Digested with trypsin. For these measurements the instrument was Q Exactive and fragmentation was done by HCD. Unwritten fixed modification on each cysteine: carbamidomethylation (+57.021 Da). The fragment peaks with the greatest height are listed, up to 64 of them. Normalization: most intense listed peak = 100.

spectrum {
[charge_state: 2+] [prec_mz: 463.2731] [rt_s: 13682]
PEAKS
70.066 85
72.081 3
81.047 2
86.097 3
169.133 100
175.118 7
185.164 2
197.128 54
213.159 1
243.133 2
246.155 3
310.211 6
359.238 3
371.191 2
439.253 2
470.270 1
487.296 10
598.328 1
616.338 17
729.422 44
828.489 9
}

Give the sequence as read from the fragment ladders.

The precursor is at m/z 463.2731, its charge is 2+, and its neutral mass is 924.532 Da.

Start at 19.018 (water plus a proton) and follow the y series from the C-terminus:
y1 175.118: +156.100 = R
y2 246.155: +71.037 = A
y3 359.238: +113.083 = L/I
y4 487.296: +128.058 = Q
y5 616.338: +129.042 = E
y6 729.422: +113.084 = L/I
y7 828.489: +99.067 = V
Going from the last y ion to the whole peptide (MH+): 97.05 = P

b series, reading in from the N-terminus, initial value a proton (1.007):
b2 197.128: +196.121 = a mass that would fit P + V
b3 310.211: +113.083 = L/I
b4 439.253: +129.042 = E

The assignment is PVLEQIAR, and calculation gives its mass as 924.539 Da. These steps cannot tell L from I.

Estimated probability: 90%
Peak assignments:
169.133,a2
70.066,imm(P)
197.128,b2
729.422,y6
616.338,y5
487.296,y4
828.489,y7
175.118,y1
310.211,b3
86.097,imm(L/I)
246.155,y2
359.238,y3
72.081,imm(V)
439.253,b4
371.191,int. LEQ
185.164,int. VL-CO
243.133,int. LE
213.159,int. VL
470.270,y4-NH3
598.328,y5-H2O